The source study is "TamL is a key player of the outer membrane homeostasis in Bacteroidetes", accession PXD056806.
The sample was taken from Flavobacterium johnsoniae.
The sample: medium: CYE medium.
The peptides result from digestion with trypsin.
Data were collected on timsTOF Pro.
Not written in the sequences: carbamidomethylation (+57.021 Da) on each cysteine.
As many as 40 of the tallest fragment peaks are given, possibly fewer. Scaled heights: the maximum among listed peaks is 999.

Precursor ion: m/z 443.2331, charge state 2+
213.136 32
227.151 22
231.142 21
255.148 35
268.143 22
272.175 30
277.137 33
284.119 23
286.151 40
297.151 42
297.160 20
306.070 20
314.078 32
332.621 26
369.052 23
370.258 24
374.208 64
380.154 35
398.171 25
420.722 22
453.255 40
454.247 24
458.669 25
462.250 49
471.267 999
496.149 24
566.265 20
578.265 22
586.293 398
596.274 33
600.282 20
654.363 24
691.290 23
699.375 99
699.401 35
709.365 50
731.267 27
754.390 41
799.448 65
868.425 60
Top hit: WLDPAQR - secure
Molecular formula: C40H60N12O11 | Theoretical neutral mass: 884.4505 Da | Mass error: +1.3 ppm | Explained intensity: 64% | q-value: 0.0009 | Observed mass: 884.452 Da | Order taken from the database: A5-R7
Assigned peaks:
y4 471.267
y5 586.293
y6 699.375
y3 374.208
y2-NH3 286.151
y4-H2O 453.255
a2 272.175
y4-NH3 454.247